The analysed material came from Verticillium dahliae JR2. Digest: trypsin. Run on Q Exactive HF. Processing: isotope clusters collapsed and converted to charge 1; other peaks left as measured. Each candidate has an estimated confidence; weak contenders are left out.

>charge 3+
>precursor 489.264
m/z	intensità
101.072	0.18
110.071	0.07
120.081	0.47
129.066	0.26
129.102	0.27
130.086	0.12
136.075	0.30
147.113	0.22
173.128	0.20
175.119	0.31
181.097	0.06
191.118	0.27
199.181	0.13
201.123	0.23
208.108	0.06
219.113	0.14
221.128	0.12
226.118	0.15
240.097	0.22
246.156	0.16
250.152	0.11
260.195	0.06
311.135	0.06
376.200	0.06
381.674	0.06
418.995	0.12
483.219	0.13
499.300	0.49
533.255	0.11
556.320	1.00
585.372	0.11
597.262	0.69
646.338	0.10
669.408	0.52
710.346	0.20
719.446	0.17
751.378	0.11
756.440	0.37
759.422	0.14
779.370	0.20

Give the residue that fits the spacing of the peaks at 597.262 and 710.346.
The distance between the peaks is 113.084, which fits the residue mass of leucine or isoleucine (L/I), 113.084.

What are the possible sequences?
(cam)-APQENISLGPQVR
Posterior probability: 0.85

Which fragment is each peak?
101.072  a1
129.066  b1
173.128  int. IS-CO
175.119  y1
201.123  int. IS
208.108  b2-H2O
226.118  b2
250.152  y4^2
483.219  b4
499.300  y4
556.320  y5
597.262  b5
669.408  y6
710.346  b6
756.440  y7
779.370  b7-H2O